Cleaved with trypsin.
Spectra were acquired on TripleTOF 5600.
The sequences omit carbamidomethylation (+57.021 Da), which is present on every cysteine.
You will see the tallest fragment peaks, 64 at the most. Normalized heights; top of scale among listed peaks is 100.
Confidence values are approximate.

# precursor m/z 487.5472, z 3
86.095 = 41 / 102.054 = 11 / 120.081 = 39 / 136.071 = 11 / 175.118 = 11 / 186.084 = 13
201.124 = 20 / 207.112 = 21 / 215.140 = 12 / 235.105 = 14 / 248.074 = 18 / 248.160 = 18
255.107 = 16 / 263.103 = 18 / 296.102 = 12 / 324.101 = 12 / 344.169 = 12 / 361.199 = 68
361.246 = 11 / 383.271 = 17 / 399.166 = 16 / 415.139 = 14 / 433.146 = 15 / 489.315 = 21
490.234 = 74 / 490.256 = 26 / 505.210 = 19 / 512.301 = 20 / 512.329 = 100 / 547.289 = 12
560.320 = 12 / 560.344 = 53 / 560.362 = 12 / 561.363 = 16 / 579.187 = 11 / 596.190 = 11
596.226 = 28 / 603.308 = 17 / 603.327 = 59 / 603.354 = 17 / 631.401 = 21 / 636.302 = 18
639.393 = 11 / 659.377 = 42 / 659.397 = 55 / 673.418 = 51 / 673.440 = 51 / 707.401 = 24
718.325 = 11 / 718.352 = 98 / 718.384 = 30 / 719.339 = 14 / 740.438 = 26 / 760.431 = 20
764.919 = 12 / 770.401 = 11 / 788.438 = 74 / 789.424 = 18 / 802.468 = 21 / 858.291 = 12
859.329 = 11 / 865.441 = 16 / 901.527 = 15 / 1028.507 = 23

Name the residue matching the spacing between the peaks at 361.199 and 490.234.
A gap of 129.035 fits glutamate (E), residue mass 129.043.

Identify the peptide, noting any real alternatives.
NASCYFDIEWR
Est. probability: 99%

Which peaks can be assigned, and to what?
{"175.118": "y1", "361.199": "y2", "490.234": "y3", "603.327": "y4", "718.352": "y5", "186.084": "b2", "433.146": "b4", "858.291": "b7", "344.169": "y2-NH3", "255.107": "b3-H2O", "415.139": "b4-H2O", "579.187": "b5-NH3", "86.095": "L/I immonium", "102.054": "E immonium", "120.081": "F immonium"}

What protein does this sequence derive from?
Fascin (FSCN1, Q16658), residues 331 to 341.